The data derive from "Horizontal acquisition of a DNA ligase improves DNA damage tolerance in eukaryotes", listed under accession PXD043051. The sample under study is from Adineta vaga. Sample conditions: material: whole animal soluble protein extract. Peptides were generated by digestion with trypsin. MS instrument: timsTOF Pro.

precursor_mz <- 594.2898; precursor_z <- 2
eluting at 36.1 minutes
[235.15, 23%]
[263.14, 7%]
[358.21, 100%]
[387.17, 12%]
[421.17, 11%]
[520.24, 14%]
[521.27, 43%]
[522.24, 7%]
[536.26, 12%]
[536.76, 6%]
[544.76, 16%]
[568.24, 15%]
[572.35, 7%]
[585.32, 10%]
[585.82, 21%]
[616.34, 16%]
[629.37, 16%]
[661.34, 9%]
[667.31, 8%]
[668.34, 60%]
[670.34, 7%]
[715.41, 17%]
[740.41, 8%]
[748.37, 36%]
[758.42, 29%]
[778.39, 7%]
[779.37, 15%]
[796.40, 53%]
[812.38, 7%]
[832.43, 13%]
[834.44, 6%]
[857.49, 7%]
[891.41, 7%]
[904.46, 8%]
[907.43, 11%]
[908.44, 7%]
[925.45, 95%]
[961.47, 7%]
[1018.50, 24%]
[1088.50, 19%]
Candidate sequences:
* VYEQFYPGGK (prob. 0.99)
Precursor error: -0.7 ppm | Explained intensity: 62% | Specificity: one end was not made by the enzyme | Residues whose order the peaks leave open: P7-K10
Assigned peaks:
[235.15, 23%] <a2>
[263.14, 7%] <b2>
[358.21, 100%] <y4>
[387.17, 12%] <unknown>
[421.17, 11%] <int. YEQ>
[520.24, 14%] <b4>
[521.27, 43%] <y5>
[522.24, 7%] <unknown>
[536.26, 12%] <unknown>
[536.76, 6%] <unknown>
[544.76, 16%] <y9++>
[568.24, 15%] <int. YEQF>
[572.35, 7%] <unknown>
[585.32, 10%] <unknown>
[585.82, 21%] <unknown>
[616.34, 16%] <unknown>
[629.37, 16%] <unknown>
[661.34, 9%] <unknown>
[667.31, 8%] <b5>
[668.34, 60%] <y6>
[670.34, 7%] <unknown>
[715.41, 17%] <unknown>
[740.41, 8%] <unknown>
[748.37, 36%] <unknown>
[758.42, 29%] <unknown>
[778.39, 7%] <unknown>
[779.37, 15%] <y7-NH3>
[796.40, 53%] <y7>
[812.38, 7%] <unknown>
[832.43, 13%] <unknown>
[834.44, 6%] <unknown>
[857.49, 7%] <unknown>
[891.41, 7%] <unknown>
[904.46, 8%] <unknown>
[907.43, 11%] <y8-H2O>
[908.44, 7%] <unknown>
[925.45, 95%] <y8>
[961.47, 7%] <unknown>
[1018.50, 24%] <unknown>
[1088.50, 19%] <y9>